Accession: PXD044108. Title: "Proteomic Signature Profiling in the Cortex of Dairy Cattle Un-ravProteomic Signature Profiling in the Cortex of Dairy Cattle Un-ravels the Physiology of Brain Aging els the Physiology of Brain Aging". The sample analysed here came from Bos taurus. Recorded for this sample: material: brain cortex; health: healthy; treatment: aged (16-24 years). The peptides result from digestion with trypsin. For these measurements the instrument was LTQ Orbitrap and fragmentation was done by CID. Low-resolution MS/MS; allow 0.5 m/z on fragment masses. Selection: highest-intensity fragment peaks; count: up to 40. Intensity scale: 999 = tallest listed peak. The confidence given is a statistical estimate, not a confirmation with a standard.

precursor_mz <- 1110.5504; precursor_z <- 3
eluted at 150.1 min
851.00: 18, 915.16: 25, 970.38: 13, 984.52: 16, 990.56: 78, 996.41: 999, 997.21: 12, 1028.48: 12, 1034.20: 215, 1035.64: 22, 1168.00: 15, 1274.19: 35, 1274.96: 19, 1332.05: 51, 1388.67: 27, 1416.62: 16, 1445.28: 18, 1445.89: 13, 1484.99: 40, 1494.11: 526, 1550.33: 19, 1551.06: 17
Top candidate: MVIPGGIDVNTYLQKPSQGMTAADDFFQGTK
Confidence: 90%
Not ruled out: none in contention
Modified residues: none | Share of listed intensity explained: 86% | Bond coverage: 7 of 30 | Neutral mass: 3328.629 Da
Identified fragments: 915.16 y17²⁺ | 996.41 b10 or y28³⁺ | 1034.20 y29³⁺ | 1035.64 y19²⁺ | 1274.19 y23²⁺ | 1332.05 y24²⁺ | 1388.67 y13 | 1494.11 y28²⁺